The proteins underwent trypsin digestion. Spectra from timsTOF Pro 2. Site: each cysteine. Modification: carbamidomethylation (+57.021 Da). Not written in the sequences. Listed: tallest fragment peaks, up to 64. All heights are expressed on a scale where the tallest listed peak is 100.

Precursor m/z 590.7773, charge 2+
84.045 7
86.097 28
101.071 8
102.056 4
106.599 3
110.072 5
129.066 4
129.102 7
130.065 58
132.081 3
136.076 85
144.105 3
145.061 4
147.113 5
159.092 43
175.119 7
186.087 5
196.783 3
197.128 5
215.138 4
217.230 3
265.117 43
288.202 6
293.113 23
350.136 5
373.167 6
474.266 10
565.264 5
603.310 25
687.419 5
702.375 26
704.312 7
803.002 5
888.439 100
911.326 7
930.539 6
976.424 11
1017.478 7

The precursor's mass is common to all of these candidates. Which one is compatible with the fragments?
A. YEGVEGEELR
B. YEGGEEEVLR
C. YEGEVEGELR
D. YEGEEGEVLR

Answer: C

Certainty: very high, 99%
Peak annotations: 888.439 = y8 | 136.076 = imm Y | 265.117 = a2 | 86.097 = imm L/I | 702.375 = y6 | 603.310 = y5 | 293.113 = b2 | 474.266 = y4 | 175.119 = y1 | 84.045 = imm E-18 | 1017.478 = y9 | 288.202 = y2 | 350.136 = b3 | 102.056 = imm E